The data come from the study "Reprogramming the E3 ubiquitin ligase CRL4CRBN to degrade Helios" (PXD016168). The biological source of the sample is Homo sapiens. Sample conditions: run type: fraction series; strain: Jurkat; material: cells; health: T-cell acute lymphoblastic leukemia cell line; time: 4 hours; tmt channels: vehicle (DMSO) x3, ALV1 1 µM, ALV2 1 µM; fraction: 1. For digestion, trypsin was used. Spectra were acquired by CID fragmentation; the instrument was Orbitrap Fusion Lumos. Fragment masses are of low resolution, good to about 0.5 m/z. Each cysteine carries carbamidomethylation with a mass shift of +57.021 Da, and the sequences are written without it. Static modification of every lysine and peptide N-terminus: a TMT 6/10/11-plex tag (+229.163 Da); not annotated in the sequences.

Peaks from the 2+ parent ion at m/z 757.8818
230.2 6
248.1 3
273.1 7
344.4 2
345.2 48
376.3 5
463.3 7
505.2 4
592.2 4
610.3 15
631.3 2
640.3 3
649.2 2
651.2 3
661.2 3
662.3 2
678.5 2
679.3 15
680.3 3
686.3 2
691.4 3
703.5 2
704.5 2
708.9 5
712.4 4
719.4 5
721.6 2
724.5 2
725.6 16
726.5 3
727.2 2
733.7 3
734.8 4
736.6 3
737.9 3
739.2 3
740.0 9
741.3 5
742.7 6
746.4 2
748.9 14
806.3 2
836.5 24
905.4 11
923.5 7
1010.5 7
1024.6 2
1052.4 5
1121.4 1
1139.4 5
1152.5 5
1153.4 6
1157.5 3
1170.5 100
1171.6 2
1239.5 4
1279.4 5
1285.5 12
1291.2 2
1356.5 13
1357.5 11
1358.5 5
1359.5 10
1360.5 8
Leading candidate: N[Deamidated]CSSPEFSK, very strong, 99%
Modifications: deamidation on N1
Monoisotopic mass: 1513.7488 Da
Intensity explained: 59%
Bonds covered: 7 of 8
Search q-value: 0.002
Protein match: Copine-1 (CPNE1, Q99829)
Location: 52-60
Assignments: 376.3 = y1, 463.3 = y2, 610.3 = y3, 836.5 = y5, 923.5 = y6, 1010.5 = y7, 1170.5 = y8, 345.2 = b1, 505.2 = b2, 592.2 = b3, 679.3 = b4, 905.4 = b6, 1052.4 = b7, 1139.4 = b8, 1152.5 = y8-H2O, 661.2 = b4-H2O, 1121.4 = b8-H2O, 748.9 = precursor-H2O++, 680.3 = b4 iso1, 1171.6 = y8 iso1